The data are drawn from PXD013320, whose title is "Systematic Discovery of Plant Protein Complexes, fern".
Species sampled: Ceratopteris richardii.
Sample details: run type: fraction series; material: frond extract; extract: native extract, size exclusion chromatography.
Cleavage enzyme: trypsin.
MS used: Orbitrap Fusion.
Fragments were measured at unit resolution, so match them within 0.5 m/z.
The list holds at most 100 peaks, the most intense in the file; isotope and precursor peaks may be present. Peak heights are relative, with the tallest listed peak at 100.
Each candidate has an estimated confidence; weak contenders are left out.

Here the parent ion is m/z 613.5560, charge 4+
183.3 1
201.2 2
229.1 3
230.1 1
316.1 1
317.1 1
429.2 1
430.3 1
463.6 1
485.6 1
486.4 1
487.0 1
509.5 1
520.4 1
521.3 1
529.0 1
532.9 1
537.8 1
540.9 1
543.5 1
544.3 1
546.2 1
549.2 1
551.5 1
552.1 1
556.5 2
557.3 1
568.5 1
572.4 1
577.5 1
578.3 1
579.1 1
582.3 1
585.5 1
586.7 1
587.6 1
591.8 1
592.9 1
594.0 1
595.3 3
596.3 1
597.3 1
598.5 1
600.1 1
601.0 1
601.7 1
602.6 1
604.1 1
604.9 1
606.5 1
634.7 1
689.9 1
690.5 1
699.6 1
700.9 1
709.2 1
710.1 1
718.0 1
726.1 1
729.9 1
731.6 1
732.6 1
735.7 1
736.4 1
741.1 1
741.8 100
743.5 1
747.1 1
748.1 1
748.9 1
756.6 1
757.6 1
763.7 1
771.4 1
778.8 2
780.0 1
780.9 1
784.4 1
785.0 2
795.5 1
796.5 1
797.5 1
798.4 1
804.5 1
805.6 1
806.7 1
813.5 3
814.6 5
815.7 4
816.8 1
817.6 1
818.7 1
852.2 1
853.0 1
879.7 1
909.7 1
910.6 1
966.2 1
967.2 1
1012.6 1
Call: VEPGHLDQLLHPQFEDPSTYK as its M+1 isotope
Chance of being right: 0.40
Precursor neutral mass: 2450.195 Da (M+1 peak)
Explained peaks: b2 at 229.1; y5 at 595.3; y5 13C at 596.3; y19+++ at 741.8